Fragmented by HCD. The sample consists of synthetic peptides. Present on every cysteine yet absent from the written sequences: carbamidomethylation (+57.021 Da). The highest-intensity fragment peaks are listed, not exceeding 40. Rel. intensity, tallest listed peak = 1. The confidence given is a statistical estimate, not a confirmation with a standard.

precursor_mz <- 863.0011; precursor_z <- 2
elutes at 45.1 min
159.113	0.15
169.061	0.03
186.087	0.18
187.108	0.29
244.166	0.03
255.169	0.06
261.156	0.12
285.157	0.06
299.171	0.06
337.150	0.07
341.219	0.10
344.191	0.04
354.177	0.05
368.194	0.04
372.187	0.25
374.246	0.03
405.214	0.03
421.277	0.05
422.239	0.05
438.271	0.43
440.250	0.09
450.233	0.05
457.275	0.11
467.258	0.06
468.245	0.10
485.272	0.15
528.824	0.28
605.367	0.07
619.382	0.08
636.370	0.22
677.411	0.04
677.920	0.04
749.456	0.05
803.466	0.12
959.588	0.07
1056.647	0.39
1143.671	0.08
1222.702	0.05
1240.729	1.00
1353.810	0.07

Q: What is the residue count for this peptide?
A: It has 17 residues.

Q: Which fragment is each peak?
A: 1240.729 is y12; 438.271 is y4; 1056.647 is y10; 187.108 is b2; 528.824 is y10++; 372.187 is b4; 636.370 is y6; 186.087 is internal GQ; 485.272 is b5; 159.113 is a2; 457.275 is a5; 341.219 is y3; 468.245 is b5-NH3; 1143.671 is y11; 619.382 is internal PPLLPT; 605.367 is internal PSPPLL; 959.588 is y9; 1353.810 is y13; 467.258 is b5-H2O; 285.157 is internal VGQ; 299.171 is internal GQL; 354.177 is b4-H2O; 749.456 is y7; 677.411 is y13++; 344.191 is a4; 244.166 is y2

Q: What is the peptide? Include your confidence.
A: SVGQLPSPPLLPTPPPK 0.99

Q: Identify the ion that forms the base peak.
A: For m/z 1240.729, the assignment is y12: the last 12 residues (PSPPLLPTPPPK), charge 1+.